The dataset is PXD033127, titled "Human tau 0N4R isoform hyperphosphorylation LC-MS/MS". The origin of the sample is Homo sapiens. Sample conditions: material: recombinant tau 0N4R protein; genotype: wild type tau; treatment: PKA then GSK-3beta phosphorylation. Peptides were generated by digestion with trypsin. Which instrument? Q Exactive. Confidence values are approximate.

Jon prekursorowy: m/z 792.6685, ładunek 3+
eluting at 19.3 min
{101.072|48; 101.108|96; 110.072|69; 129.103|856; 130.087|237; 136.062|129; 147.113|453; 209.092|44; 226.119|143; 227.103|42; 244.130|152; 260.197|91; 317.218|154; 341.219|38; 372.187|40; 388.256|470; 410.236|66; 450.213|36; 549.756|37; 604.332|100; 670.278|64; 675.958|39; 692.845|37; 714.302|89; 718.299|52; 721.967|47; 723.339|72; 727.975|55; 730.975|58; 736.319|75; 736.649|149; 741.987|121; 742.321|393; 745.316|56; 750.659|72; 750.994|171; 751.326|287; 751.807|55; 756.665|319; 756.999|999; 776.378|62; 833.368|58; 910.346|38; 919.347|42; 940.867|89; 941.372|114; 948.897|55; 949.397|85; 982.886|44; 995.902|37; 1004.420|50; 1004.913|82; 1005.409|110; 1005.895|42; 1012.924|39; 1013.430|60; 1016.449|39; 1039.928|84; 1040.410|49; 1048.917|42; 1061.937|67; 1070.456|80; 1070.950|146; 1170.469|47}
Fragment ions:
- 129.103: y1-H2O
- 388.256: y4
- 147.113: y1
- 130.087: y1-NH3
- 317.218: y3
- 244.130: b2
- 226.119: b2-H2O
- 604.332: y6
- 101.108: a1
- 260.197: y2
- 110.072: imm(H)
- 776.378: y8
- 101.072: imm(Q)
- 227.103: b2-NH3
- 372.187: b3
- 1016.449: y10-NH3
Best candidate: KDQGGYT(ph)MHQDQEGDTDAGLK picked at isotope +2 (prob. 55%); else KDQGGY(ph)TMHQDQEGDTDAGLK picked at isotope +2 (prob. 35%)
The fragments leave the site open.
From protein: Microtubule-associated protein tau (MAPT, P10636)
Protein positions: 24-44
Species: Homo sapiens
Measured neutral mass: 2374.984 Da (M+2 peak)